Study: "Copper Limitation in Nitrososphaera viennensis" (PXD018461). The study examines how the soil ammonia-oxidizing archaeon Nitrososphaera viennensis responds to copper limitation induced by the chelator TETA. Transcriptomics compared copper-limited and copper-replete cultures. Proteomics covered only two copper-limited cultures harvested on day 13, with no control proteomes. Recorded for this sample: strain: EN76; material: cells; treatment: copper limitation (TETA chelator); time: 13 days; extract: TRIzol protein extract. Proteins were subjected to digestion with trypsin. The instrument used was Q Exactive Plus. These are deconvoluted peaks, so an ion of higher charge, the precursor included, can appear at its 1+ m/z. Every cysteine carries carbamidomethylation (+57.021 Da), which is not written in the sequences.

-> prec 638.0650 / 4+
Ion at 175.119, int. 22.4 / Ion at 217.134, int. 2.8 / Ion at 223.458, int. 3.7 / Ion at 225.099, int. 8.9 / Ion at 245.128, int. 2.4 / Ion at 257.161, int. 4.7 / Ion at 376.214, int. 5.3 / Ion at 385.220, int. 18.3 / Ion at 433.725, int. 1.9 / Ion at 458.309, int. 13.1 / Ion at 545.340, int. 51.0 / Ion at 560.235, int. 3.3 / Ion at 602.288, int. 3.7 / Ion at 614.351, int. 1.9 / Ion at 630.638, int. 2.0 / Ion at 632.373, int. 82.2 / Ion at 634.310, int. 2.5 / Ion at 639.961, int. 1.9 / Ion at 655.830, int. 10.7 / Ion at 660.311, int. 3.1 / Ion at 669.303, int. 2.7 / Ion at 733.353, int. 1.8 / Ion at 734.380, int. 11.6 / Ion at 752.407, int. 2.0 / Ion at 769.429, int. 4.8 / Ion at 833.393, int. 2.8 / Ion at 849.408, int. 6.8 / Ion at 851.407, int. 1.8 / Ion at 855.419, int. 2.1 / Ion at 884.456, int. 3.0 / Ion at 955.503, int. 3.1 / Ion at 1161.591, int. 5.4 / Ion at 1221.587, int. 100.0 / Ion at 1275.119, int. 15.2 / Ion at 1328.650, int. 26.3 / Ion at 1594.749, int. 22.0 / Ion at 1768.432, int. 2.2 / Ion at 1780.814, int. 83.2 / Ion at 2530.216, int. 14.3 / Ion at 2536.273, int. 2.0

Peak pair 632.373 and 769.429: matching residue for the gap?
The step is 137.056; histidine (H) has residue mass 137.059 and matches it.

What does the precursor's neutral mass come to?
The calculation (m/z − 1.00728) × 4 returns 2548.231 Da.

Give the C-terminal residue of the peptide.
Arginine, i.e. R.

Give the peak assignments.
175.12 y1, 217.13 internal PF-CO, 225.10 internal HS, 245.13 internal PF, 257.16 y2-NH3, 376.21 y7-H2O++, 385.22 y7++, 433.73 y8-H2O++, 458.31 y4, 545.34 y5, 560.24 internal PFEAD, 602.29 b10-H2O++, 632.37 y6, 639.96 b16+++, 655.83 y12-H2O++, 733.35 b12++, 734.38 b6, 752.41 y7-NH3, 769.43 y7, 833.39 b14++, 849.41 b7, 884.46 y8, 955.50 y9, 1221.59 b10, 1275.12 parent++, 1328.65 y12, 1594.75 b13, 1780.81 b15

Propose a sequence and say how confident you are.
#1 ATYRIEDRTDPFEADHSSALVR (confidence 0.99)

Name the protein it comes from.
Putative [LysW]-lysine/[LysW]-ornithine hydrolase (lysK, A0A060HLK9), residues 268 to 289.

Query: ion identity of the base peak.
The signal at m/z 1221.587 corresponds to b10, namely the first 10 residues (ATYRIEDRTD), charge 1+.

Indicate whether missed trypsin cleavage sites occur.
The count is 2, after R4 and R8.